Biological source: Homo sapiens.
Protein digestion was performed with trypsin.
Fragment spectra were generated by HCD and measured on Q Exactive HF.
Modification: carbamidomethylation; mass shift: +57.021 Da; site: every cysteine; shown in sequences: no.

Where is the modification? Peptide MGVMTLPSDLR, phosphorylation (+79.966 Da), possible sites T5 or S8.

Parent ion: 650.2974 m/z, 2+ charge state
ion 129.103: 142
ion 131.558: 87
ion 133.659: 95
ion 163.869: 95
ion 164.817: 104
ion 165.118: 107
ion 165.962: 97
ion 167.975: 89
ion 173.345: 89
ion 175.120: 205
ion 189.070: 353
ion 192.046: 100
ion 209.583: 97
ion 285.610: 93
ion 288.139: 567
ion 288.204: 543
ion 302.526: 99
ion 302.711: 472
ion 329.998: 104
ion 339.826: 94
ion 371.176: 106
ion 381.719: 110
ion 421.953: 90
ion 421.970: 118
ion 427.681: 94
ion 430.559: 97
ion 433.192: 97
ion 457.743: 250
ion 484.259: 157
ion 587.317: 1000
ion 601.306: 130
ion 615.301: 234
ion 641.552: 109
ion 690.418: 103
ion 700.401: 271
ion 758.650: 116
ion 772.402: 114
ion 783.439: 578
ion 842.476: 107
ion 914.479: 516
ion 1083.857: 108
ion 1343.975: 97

Site: T5. Peptide: MGVMT[Phospho]LPSDLR. Judged by y5 at 587.317 and y6 at 700.401, the fit is to T5 and not to S8.

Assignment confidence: 99%
Assignments: 175.12 y1, 288.20 y2, 587.32 y5, 700.40 y6, 189.07 b2, 288.14 b3, 783.44 y7-H3PO4, 914.48 y8-H3PO4, 457.74 y8-H3PO4²⁺, 615.30 b6-H3PO4, 601.31 precursor-H3PO4²⁺